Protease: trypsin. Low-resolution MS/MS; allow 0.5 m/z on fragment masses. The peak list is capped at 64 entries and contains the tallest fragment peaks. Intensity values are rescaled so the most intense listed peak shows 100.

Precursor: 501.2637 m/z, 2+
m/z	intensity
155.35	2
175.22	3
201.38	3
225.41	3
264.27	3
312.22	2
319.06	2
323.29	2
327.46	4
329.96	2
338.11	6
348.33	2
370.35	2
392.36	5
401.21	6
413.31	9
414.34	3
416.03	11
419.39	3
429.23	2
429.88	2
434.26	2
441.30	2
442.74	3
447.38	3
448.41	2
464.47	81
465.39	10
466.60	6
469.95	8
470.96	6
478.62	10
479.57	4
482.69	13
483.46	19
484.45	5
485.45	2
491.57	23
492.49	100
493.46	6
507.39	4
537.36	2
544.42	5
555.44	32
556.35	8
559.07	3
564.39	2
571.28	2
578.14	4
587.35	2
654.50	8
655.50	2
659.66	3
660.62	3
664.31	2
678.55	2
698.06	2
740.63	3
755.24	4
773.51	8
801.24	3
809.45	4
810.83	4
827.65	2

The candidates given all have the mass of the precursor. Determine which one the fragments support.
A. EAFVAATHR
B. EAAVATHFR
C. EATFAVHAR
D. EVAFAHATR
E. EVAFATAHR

A: EAFVAATHR. Looking at matched b and y ions, we get 14 for A, 6 for B, 7 for C, 8 for D and 8 for E.

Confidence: 0.99
Fragment ions: 175.22 y1; 312.22 y2; 348.33 b3; 413.31 y3; 414.34 y3 isotope; 429.23 b4-H2O; 447.38 b4; 492.49 prec-H2O++; 537.36 y5-H2O; 555.44 y5; 556.35 y5 isotope; 654.50 y6; 655.50 y6 isotope; 809.45 b8-H2O; 827.65 b8